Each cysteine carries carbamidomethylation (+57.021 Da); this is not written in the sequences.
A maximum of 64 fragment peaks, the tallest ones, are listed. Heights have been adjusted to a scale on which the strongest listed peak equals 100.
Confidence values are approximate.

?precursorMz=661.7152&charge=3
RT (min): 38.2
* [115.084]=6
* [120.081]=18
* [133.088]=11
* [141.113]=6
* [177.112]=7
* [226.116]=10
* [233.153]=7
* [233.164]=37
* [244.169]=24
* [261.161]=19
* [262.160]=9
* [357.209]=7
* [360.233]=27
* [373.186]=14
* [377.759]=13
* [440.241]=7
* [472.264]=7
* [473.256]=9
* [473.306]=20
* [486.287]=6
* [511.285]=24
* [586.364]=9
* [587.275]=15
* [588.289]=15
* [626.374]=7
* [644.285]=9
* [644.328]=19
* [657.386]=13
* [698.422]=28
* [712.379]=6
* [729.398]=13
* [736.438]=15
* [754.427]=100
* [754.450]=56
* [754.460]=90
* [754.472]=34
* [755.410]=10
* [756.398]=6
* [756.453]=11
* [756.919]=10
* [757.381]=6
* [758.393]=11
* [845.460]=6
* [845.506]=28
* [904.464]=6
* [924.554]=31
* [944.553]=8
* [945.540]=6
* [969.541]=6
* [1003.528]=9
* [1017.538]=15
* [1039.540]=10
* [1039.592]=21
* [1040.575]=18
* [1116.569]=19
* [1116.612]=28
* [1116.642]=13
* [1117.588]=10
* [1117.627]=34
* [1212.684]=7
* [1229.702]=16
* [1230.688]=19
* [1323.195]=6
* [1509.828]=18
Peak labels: y2 at 244.169 | y6 at 586.364 | y7 at 657.386 | y8 at 754.450 | y10 at 924.554 | y11 at 1039.592 | b2 at 261.161 | b3 at 360.233 | b4 at 473.306 | b6 at 698.422 | b7 at 845.506 | b8 at 944.553 | b10 at 1116.612 | b11 at 1229.702 | y8-H2O at 736.438 | y11-H2O 2+ at 511.285 | b11-NH3 at 1212.684 | a2 at 233.164 | internal PQF at 373.186 | internal PQFV at 472.264 | Imm-F at 120.081 | b10 M+1 at 1117.627 | b11 M+1 at 1230.688
Best candidate: FIVLPQFVDGLPATGLAPK
Est. probability: 0.99
Competing matches: n/a
Modifications: none
Molecular formula: C96H151N21O24
Calculated mass: 1982.1241 Da
Order taken from the database: F1-I2, P5-Q6, T14-A17, P18-K19

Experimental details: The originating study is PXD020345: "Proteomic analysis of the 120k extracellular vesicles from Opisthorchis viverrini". Sample: Opisthorchis viverrini. Conditions of this sample: material: 120k extracellular vesicles from adult worm excretory/secretory products; medium: RPMI 1640 with 1% glucose; extract: intravesicular cargo proteins (sonication release); fraction: gel slice 3. Protease: trypsin. Instrument: TripleTOF 6600.